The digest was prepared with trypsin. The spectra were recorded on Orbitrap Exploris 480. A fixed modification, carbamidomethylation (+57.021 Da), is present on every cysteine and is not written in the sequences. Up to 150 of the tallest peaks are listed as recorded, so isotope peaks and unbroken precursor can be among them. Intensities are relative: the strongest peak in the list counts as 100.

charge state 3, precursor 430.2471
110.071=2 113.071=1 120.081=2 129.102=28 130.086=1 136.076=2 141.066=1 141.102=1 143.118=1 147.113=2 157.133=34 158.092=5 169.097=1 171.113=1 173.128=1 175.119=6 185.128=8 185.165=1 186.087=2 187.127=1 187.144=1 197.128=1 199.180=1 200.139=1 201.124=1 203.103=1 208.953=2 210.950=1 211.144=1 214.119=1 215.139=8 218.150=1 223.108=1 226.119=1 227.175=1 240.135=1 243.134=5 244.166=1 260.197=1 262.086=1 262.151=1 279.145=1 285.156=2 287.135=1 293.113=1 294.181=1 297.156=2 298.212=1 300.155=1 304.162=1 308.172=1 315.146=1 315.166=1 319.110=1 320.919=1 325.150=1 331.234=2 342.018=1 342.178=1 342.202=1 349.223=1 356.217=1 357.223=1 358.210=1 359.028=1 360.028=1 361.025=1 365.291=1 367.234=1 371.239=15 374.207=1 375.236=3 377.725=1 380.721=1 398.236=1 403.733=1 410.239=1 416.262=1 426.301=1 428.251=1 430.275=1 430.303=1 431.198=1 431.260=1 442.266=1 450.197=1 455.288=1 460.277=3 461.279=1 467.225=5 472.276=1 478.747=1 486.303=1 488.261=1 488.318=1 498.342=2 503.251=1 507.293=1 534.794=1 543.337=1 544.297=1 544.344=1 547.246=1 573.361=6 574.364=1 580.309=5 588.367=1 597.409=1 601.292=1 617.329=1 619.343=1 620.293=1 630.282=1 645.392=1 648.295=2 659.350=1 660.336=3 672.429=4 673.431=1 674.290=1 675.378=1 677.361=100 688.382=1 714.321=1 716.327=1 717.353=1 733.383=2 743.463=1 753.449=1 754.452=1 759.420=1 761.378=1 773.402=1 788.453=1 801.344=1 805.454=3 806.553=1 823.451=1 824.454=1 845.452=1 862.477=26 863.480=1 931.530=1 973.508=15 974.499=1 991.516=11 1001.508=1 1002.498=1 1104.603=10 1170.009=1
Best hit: AILEGKPLYER
Estimated probability: 99%
Intensity explained: 65% | Bonds covered: 9 of 10 | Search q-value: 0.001 | Peptide ends: one end was not made by the enzyme
Interpreted peaks:
y5	677.361
a2	157.133
y7	862.477
y8-H2O	973.508
y8	991.516
y9	1104.603
b2	185.128
int. LE-CO	215.139
y1	175.119
y4	580.309
y3	467.225
int. LE	243.134
y1-NH3	158.092
y6	805.454
y5-NH3	660.336
Imm-Y	136.076
int. EGK-H2O	297.156
int. PL	211.144
int. EGK	315.166
int. IL-CO	199.180
int. LEG	300.155
y2	304.162
y3-NH3	450.197
y7-NH3	845.452
int. YE	293.113
int. PLY	374.207
int. ILE	356.217
y8-NH3	974.499
int. LEGK	428.251
y5-H2O	659.350
int. IL	227.175
y7 M+1	863.480
y2-NH3	287.135
y9-NH3 2+	544.297
b3	298.212
int. PLYE	503.251
int. ILE M+1	357.223